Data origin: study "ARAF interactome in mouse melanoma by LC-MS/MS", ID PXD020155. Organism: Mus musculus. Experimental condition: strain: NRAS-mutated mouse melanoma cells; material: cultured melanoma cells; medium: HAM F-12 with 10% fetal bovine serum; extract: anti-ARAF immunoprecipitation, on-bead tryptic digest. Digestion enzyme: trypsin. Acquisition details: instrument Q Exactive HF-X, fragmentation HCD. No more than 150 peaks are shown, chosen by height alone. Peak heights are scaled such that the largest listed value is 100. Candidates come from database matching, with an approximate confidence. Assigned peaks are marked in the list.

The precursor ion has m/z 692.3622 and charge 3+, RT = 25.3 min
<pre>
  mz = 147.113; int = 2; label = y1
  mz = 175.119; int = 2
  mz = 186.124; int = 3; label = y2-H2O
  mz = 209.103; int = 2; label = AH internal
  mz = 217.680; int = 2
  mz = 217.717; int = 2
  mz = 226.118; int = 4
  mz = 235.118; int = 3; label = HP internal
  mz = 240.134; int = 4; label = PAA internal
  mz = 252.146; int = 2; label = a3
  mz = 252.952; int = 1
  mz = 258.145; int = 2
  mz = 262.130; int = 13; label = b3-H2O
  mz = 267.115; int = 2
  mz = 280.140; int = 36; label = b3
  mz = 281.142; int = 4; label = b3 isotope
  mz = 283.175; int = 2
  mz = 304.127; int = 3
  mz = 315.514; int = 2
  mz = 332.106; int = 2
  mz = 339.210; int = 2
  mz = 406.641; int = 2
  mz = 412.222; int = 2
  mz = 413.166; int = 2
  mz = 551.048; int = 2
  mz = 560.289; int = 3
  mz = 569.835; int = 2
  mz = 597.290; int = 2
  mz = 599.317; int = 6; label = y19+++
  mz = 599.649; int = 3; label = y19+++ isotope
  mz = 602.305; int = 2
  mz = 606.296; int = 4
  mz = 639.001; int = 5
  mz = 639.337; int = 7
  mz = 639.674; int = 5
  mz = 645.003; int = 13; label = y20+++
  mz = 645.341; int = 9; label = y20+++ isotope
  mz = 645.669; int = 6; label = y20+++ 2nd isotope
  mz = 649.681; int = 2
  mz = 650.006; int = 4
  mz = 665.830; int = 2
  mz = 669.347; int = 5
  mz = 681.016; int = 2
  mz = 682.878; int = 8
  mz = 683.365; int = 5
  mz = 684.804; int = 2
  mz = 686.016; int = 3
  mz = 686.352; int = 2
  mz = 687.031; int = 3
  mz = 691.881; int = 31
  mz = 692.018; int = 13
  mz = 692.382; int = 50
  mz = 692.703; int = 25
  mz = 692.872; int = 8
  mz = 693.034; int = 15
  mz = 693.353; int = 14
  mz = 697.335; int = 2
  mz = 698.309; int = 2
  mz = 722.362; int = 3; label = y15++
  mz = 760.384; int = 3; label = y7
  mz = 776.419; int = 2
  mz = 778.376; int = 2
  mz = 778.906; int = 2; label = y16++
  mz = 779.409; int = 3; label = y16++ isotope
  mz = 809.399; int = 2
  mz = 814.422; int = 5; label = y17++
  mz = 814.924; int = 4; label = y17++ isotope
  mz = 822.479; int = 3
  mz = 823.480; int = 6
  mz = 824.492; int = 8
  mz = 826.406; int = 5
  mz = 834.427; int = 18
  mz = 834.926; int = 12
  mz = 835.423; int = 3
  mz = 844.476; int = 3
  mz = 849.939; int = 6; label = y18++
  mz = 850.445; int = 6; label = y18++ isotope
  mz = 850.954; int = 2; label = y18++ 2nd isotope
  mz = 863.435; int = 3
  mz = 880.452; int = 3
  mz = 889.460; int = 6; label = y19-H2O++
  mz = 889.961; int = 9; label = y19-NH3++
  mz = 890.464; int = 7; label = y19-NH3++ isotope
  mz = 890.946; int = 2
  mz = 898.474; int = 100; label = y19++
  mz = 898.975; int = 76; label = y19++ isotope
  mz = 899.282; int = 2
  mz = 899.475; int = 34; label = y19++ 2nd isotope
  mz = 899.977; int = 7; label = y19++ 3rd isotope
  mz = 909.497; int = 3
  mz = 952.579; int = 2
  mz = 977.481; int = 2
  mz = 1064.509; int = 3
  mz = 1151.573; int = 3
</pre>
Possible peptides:
1. AAHPAAIVAAGGGDRDREVGGK - strong
Modifications: none | Molecular formula: C86H143N31O29 | Calculated monoisotopic mass: 2074.0668 Da | Precursor error: -1.0 ppm | Bond coverage: 8 of 21